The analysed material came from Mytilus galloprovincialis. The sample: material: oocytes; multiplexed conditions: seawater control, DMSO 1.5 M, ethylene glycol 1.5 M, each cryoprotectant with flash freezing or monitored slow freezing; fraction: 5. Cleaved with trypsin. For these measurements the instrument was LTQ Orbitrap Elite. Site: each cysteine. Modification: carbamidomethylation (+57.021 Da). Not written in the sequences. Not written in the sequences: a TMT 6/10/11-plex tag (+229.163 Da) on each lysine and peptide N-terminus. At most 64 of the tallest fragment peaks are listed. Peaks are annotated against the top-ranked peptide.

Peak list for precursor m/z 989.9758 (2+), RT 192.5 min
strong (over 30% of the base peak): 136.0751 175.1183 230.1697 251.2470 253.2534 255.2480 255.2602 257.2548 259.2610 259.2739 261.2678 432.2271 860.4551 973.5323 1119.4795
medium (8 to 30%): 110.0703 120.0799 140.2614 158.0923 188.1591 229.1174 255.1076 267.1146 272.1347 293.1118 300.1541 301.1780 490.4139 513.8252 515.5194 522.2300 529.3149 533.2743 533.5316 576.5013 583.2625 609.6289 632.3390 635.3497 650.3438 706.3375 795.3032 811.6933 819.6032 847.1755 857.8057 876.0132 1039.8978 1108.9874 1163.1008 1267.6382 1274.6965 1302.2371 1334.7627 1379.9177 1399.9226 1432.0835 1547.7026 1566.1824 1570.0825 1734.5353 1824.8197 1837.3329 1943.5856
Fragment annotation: 136.0751 imm(Y), 158.0923 y1-NH3, 175.1183 y1, 230.1697 whole tag, 272.1347 y2-NH3, 432.2271 b2, 533.2743 b3, 583.2625 y4, 632.3390 b4, 860.4551 b6, 973.5323 b7, 1119.4795 y8, 1267.6382 b9, 1547.7026 y12
What it could be: {"SDTVLDIMYEMYNR": "firm"}
Share of listed intensity explained: 31% | Cleavages seen: 8 of 13 | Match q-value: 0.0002 | Neutral mass: 1977.937 Da